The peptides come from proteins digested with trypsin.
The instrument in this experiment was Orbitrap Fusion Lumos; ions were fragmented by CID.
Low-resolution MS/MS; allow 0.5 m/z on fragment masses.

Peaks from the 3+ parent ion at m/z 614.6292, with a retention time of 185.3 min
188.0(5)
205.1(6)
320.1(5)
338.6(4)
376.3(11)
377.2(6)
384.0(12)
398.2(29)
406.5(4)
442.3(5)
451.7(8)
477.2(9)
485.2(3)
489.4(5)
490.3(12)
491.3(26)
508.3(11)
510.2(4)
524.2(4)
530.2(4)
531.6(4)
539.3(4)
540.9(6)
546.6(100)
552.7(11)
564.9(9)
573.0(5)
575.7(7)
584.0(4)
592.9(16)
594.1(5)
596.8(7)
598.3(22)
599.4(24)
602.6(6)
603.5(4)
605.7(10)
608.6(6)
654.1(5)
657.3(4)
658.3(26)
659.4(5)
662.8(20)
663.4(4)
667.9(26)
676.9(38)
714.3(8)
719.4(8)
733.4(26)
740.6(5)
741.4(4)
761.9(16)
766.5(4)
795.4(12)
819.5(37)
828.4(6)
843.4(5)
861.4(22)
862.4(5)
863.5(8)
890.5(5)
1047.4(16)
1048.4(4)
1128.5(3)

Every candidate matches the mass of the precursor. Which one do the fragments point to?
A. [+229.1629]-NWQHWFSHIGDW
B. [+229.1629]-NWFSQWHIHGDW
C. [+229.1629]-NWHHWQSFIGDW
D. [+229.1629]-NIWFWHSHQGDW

(A)
Matched b and y ions: 22 for A, 11 for B, 11 for C and 6 for D.

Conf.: secure
Fragment ions:
- y1, 205.1
- y2, 320.1
- b4++, 398.2
- b8+++, 451.7
- y4, 490.3
- b5++, 491.3
- b10+++, 508.3
- y8++, 524.2
- b2, 530.2
- b11+++, 546.6
- b6++, 564.9
- y9++, 592.9
- b7-H2O++, 599.4
- b3, 658.3
- b3 isotope, 659.4
- b8-H2O++, 667.9
- b8++, 676.9
- y6, 714.3
- b9++, 733.4
- b10++, 761.9
- b4, 795.4
- b11++, 819.5
- y7, 861.4
- y7 isotope, 862.4
- y8, 1047.4
- y8 isotope, 1048.4
- b6, 1128.5